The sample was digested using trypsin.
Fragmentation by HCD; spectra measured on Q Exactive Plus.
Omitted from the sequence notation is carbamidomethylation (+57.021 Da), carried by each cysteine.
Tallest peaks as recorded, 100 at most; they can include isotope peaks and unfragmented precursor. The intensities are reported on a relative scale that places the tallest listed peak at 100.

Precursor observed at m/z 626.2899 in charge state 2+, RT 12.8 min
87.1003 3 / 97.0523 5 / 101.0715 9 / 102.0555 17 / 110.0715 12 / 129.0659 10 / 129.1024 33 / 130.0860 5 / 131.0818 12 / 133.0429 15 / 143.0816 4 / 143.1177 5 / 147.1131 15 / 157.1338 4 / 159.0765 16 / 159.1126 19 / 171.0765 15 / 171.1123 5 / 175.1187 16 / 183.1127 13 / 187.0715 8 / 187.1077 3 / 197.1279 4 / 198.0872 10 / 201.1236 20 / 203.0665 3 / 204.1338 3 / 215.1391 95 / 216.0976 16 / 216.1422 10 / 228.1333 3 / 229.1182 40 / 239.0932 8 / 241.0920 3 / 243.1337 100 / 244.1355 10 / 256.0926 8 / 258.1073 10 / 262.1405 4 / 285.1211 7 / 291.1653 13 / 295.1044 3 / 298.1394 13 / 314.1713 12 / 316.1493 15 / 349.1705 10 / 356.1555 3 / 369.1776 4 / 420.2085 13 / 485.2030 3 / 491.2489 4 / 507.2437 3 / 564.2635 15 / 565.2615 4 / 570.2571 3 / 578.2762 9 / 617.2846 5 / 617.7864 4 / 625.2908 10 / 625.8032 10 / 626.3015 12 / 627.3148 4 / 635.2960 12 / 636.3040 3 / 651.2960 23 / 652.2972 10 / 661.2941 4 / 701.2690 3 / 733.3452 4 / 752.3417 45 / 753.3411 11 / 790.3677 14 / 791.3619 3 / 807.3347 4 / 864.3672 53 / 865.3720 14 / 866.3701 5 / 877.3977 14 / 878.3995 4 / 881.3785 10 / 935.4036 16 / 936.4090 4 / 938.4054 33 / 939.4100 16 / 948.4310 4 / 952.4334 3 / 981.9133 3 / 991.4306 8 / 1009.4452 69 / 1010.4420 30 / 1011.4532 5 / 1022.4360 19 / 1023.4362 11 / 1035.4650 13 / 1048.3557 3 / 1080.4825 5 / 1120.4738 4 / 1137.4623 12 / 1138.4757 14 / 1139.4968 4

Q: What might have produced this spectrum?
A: LEAGETSGSESGK (firm, 99%)

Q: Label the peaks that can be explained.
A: int(AG-CO) (101.0715), Imm-E (102.0555), int(AG) (129.0659), y1-H2O (129.1024), y1-NH3 (130.0860), y1 (147.1131), int(GE-CO) (159.0765), int(GE) (187.0715), y2-NH3 (187.1077), y2 (204.1338), a2 (215.1391), a2 iso1 (216.1422), b2 (243.1337), b2 iso1 (244.1355), int(EAG) (258.1073), y3 (291.1653), b3 (314.1713), y4 (420.2085), y5 (507.2437), y6 (564.2635), y6 iso1 (565.2615), prec-H2O++ (617.2846), prec-H2O++ iso1 (617.7864), y7 (651.2960), y7 iso1 (652.2972), y8 (752.3417), y8 iso1 (753.3411), y9-NH3 (864.3672), y9-NH3 iso1 (865.3720), y9-NH3 iso2 (866.3701), y9 (881.3785), y10 (938.4054), y10 iso1 (939.4100), y11-H2O (991.4306), y11 (1009.4452), y11 iso1 (1010.4420), y11 iso2 (1011.4532), y12-H2O (1120.4738), y12 (1138.4757)

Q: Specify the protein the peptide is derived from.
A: IAD-1alpha dynein heavy chain (GL50803_00100906, A8BUK9, Giardia intestinalis), residues 2702 to 2714.

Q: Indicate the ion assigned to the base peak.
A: m/z 243.1337, ion b2, the first 2 residues (LE), charge 1+.